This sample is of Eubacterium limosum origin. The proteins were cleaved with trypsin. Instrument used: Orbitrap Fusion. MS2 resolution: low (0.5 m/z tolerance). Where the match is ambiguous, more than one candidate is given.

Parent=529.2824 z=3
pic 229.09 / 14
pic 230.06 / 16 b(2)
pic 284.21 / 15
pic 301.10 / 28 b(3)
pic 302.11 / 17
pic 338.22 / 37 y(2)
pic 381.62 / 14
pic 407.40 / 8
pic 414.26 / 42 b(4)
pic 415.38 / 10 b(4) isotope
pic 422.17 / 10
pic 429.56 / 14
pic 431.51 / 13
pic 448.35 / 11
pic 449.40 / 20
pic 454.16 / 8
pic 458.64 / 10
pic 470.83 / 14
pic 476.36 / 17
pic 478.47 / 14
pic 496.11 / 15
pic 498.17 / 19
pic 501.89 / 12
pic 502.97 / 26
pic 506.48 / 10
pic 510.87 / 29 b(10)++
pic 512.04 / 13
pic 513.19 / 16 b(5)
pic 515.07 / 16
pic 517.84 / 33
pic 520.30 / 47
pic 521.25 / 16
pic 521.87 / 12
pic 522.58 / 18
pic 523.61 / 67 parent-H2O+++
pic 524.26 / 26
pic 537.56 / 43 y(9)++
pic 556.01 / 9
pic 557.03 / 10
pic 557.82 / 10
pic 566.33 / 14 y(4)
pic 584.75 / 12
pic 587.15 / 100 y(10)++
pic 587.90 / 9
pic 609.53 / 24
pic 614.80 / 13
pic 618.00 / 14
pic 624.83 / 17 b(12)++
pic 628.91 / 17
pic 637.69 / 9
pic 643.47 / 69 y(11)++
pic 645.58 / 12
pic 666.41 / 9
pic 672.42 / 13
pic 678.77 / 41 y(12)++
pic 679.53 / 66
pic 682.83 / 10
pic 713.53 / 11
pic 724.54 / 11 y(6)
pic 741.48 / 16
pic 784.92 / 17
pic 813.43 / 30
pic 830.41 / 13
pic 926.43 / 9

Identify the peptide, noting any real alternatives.
NDALVVLHSALDYR
Confidence: 99%

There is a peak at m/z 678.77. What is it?
m/z: 678.77 | Ion: y(12)++ | Description: the last 12 residues (ALVVLHSALDYR), charge 2+